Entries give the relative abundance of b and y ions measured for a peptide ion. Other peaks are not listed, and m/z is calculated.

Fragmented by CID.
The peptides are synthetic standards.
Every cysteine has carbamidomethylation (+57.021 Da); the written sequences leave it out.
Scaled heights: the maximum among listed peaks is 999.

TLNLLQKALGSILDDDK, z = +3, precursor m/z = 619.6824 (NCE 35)
215.139 40 b2
262.140 40 y2
329.182 30 b3
359.685 30 y6²⁺
377.167 40 y3
403.201 20 y7²⁺
406.255 30 b7²⁺
431.711 40 y8²⁺
441.774 170 b8²⁺
442.266 130 b4
488.253 40 y9²⁺
492.194 310 y4
498.316 330 b9²⁺
526.827 70 b10²⁺
555.350 70 b5
570.343 170 b11²⁺
587.819 50 y11²⁺
605.278 999 y5
626.885 170 b12²⁺
651.849 40 y12²⁺
683.409 230 b6
708.391 190 y13²⁺
718.362 150 y6
740.940 40 b14²⁺
764.933 60 y14²⁺
798.454 60 b15²⁺
805.394 180 y7
811.504 40 b7
821.954 410 y15²⁺
855.967 20 b16²⁺
862.415 649 y8
882.541 210 b8
975.499 90 y9
995.625 100 b9
1052.646 30 b10
1139.678 30 b11

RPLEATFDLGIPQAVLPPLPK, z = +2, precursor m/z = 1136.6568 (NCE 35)
367.245 10 b3
454.302 50 y4
496.288 30 b4
550.790 20 b10²⁺
551.355 899 y5
586.874 20 y11²⁺
664.439 130 y6
668.373 10 b6
719.888 30 b13²⁺
755.407 60 b14²⁺
763.508 40 y7
802.974 40 y15²⁺
804.941 50 b15²⁺
815.441 30 b7
834.545 50 y8
853.498 40 y16²⁺
861.483 30 b16²⁺
910.009 30 b17²⁺
930.468 709 b8
953.538 30 y18²⁺
958.536 40 b18²⁺
962.603 30 y9
1010.080 40 y19²⁺
1015.078 60 b19²⁺
1043.552 110 b9
1058.606 40 y20²⁺
1059.656 450 y10
1063.604 50 b20²⁺
1100.573 100 b10
1172.740 50 y11
1213.658 619 b11
1229.762 60 y12
1342.846 490 y13
1438.769 40 b13
1457.873 30 y14
1509.806 50 b14
1608.874 210 b15
1705.989 90 y16
1721.958 999 b16
1777.026 40 y17
1819.011 20 b17

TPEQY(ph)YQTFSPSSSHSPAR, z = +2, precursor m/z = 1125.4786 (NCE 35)
343.209 50 y3
430.241 80 y4
456.209 20 b4
567.300 50 y5
654.332 90 y6
699.239 80 b5
741.364 80 y7
776.363 20 y14²⁺
828.396 60 y8
862.302 70 b6
897.878 20 y15²⁺
925.449 839 y9
954.378 90 b16²⁺
961.907 160 y16²⁺
990.360 140 b7
1002.904 10 b17²⁺
1012.481 999 y10
1026.428 150 y17²⁺
1038.423 10 b18²⁺
1074.955 120 y18²⁺
1091.408 60 b8
1159.549 310 y11
1238.477 120 b9
1260.597 380 y12
1325.509 50 b10
1388.655 160 y13
1551.719 190 y14
1794.748 30 y15
1820.716 30 b15
1907.748 40 b16
1922.807 10 y16

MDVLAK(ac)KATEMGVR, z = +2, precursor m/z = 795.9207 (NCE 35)
247.075 20 b2
274.187 30 y2
331.209 50 y3
346.143 80 b3
382.192 40 y7²⁺
414.736 30 b7²⁺
446.239 20 y8²⁺
450.255 10 b8²⁺
459.227 30 b4
462.249 200 y4
500.778 20 b9²⁺
530.264 50 b5
531.292 100 y9²⁺
565.300 50 b10²⁺
566.811 100 y10²⁺
591.292 120 y5
623.353 150 y11²⁺
630.820 80 b11²⁺
659.331 50 b12²⁺
672.887 699 y12²⁺
692.340 220 y6
700.370 180 b6
708.865 80 b13²⁺
730.401 110 y13²⁺
763.377 999 y7
828.465 70 b7
891.472 490 y8
899.502 120 b8
1000.550 110 b9
1061.577 300 y9
1129.592 130 b10
1132.614 260 y10
1245.698 40 y11
1260.633 30 b11
1317.654 70 b12
1416.723 50 b13

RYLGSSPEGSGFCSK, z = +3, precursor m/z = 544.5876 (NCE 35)
234.145 40 y2
332.674 10 b6²⁺
343.152 50 y6²⁺
371.663 70 y7²⁺
381.201 40 b7²⁺
394.175 70 y3
433.256 30 b3
445.722 260 b8²⁺
474.233 220 b9²⁺
484.711 999 y9²⁺
490.277 20 b4
517.749 260 b10²⁺
528.227 120 y10²⁺
577.309 80 b5
598.265 260 y5
600.253 40 y12²⁺
619.794 60 b12²⁺
664.341 729 b6
685.297 120 y6
699.809 80 b13²⁺
742.319 240 y7
743.325 160 b14²⁺
871.361 50 y8
890.437 70 b8
947.458 10 b9
968.414 40 y9

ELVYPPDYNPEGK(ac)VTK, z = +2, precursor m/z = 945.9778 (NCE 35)
342.202 50 b3
505.266 40 b4
574.356 30 y5
645.322 10 y11²⁺
693.849 999 y12²⁺
775.380 340 y13²⁺
800.451 120 y7
814.398 10 b7
824.914 30 y14²⁺
881.457 30 y15²⁺
914.494 80 y8
977.461 30 b8
1077.557 40 y9
1091.504 60 b9
1192.584 20 y10
1289.637 70 y11
1317.600 10 b11
1386.690 589 y12
1549.753 50 y13

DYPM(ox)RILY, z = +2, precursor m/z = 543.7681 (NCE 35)
182.081 100 y1
279.098 50 b2
295.165 70 y2
396.689 50 b6²⁺
404.723 999 y6²⁺
453.231 320 b7²⁺
486.255 20 y7²⁺
523.186 10 b4
564.350 20 y4
679.287 20 b5
792.371 130 b6
808.439 170 y6
905.455 240 b7

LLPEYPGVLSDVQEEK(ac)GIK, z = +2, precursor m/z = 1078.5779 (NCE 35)
616.334 50 b5
770.408 40 b7
852.446 90 y15²⁺
869.477 40 b8
873.468 20 y7
965.494 999 y17²⁺
972.536 20 y8
982.561 30 b9
1087.563 20 y9
1174.595 70 y10
1287.679 90 y11
1386.747 10 y12
1443.769 20 y13
1540.789 250 b14
1703.885 10 y15

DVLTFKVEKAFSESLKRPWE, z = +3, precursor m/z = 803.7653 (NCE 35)
328.187 50 b3
334.140 30 y2
358.198 50 y5²⁺
402.237 10 b7²⁺
414.740 20 y6²⁺
429.234 80 b4
431.193 160 y3
458.256 110 y7²⁺
466.758 20 b8²⁺
522.777 40 y8²⁺
530.805 40 b9²⁺
566.324 130 b10²⁺
576.303 40 b5
587.294 330 y4
639.858 150 b11²⁺
675.346 190 y11²⁺
683.374 70 b12²⁺
704.398 60 b6
715.389 390 y5
739.394 340 y12²⁺
747.896 110 b13²⁺
791.412 80 b14²⁺
828.473 150 y6
847.954 60 b15²⁺
853.449 699 y14²⁺
912.001 60 b16²⁺
915.505 330 y7
917.497 799 y15²⁺
932.509 140 b8
990.052 280 b17²⁺
991.031 999 y16²⁺
1038.578 90 b18²⁺
1041.555 939 y17²⁺
1044.547 140 y8
1060.604 50 b9
1098.097 539 y18²⁺
1131.641 390 b10
1147.631 10 y19²⁺
1278.709 140 b11
1349.685 80 y11
1365.741 10 b12
1477.780 30 y12
1494.784 20 b13
1606.822 20 y13

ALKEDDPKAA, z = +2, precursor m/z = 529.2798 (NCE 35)
161.092 10 y2
313.223 10 b3
386.240 899 y4
437.219 80 y8²⁺
442.266 30 b4
449.237 70 b8²⁺
484.756 140 b9²⁺
493.761 10 y9²⁺
501.267 80 y5
557.293 50 b5
616.294 30 y6
672.320 999 b6
745.336 40 y7
873.431 20 y8
897.468 60 b8

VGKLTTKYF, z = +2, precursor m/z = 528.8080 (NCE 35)
166.086 40 y1
285.192 150 b3
329.150 360 y2
330.174 50 y5²⁺
364.737 30 b7²⁺
398.276 400 b4
446.269 999 b8²⁺
450.763 490 y7²⁺
457.245 110 y3
479.274 509 y8²⁺
499.324 170 b5
558.292 140 y4
600.372 150 b6
659.340 609 y5
728.466 559 b7
772.424 490 y6
891.530 140 b8
900.519 30 y7
957.540 40 y8